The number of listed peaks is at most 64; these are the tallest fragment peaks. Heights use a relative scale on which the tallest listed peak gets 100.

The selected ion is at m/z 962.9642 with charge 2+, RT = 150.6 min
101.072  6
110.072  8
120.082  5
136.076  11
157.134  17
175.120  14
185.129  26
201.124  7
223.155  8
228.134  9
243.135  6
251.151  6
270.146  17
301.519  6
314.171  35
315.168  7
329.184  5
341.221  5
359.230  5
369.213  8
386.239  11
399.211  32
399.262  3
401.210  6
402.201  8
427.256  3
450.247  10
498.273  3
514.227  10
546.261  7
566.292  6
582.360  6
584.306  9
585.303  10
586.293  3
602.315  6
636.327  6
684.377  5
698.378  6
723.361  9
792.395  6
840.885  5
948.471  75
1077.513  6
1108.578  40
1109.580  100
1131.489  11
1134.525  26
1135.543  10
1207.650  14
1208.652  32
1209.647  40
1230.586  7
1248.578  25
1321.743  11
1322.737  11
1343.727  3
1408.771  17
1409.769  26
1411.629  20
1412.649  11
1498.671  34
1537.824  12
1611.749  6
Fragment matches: 101.07 imm. Q, 120.08 imm. F, 136.08 imm. Y, 157.13 a2, 175.12 y1, 185.13 b2, 314.17 b3, 399.26 a4, 427.26 b4, 450.25 y3, 636.33 y4, 723.36 y5, 948.47 y7, 1077.51 y8, 1134.53 y9, 1248.58 y10, 1411.63 y11, 1498.67 y12, 1611.75 y13
Candidate: ALEISYNGEPQSWFQR
Conf.: 99%
Alternative assignments: none found
Modifications: none; Formula: C87H125N23O27; Monoisotopic mass: 1923.9115 Da; Mass error: +1.2 ppm; Matched intensity: 37%; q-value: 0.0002; Neutral mass: 1923.914 Da; Peptide ends: one end was not made by the enzyme; Residues the ladder does not order: A1-L2, P10-Q11, F14-Q15

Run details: Conditions of this sample: organism: Gallus gallus; fraction: high-pH fraction 7. Enzyme used for proteolysis: trypsin. Fragmentation by HCD; spectra measured on Q Exactive.